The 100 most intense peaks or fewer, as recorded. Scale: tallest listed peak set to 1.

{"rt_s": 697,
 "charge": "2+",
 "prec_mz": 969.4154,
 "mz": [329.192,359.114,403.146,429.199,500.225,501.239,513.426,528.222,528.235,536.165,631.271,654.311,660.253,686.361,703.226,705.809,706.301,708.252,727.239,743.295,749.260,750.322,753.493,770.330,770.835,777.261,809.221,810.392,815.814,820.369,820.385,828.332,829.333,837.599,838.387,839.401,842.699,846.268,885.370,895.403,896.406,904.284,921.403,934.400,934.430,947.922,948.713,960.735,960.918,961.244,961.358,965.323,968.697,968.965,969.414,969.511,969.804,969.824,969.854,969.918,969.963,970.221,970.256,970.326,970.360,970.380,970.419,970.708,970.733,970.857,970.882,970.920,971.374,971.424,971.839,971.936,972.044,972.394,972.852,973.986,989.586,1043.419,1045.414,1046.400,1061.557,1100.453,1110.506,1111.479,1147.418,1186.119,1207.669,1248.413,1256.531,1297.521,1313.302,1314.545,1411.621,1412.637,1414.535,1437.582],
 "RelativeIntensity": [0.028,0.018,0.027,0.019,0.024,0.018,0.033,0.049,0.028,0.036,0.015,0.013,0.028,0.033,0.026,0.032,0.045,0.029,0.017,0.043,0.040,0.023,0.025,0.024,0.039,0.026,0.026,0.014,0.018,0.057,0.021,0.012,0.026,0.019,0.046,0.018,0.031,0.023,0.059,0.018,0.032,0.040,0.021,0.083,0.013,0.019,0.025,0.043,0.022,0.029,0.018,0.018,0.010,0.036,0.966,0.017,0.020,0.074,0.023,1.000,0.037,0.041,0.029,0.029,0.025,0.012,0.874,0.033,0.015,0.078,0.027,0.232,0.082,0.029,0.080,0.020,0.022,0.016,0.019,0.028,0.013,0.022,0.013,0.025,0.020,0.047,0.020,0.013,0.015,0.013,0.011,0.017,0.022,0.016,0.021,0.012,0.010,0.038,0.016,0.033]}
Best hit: APTEEPGGVGSQPDDGDGPR
Confidence: fairly high, 90%
Modifications: none; Chemical formula: C78H120N24O34; Theoretical neutral mass: 1936.8399 Da; Matched intensity: 26%; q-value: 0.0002; Neutral mass: 1936.816 Da; Order not fixed by the main ion series: A1-P2, T3-E4, P6-G7, G8-V9, S11-Q12, P13-D15, G16-D17, G18-R20
Peak labels:
m/z 329.192: y3
m/z 501.239: y5
m/z 828.332: y8
m/z 1043.419: y10
m/z 1100.453: y11
m/z 1256.531: y13
m/z 705.809: y15^2
m/z 770.330: y16^2
m/z 885.370: y18^2
m/z 528.235: b5
m/z 838.387: b9
m/z 895.403: b10
m/z 1110.506: b12
m/z 1437.582: b15
m/z 820.385: b9-H2O
m/z 810.392: a9
m/z 960.918: precursor-NH3^2
m/z 969.414: precursor^2
m/z 770.835: y16^2 13C

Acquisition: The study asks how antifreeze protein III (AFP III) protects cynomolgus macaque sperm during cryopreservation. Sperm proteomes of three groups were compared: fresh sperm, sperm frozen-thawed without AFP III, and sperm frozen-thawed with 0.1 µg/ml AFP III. Experimental condition: organism: Macaca fascicularis; material: sperm. For digestion, trypsin was used. Instrument used: timsTOF Pro.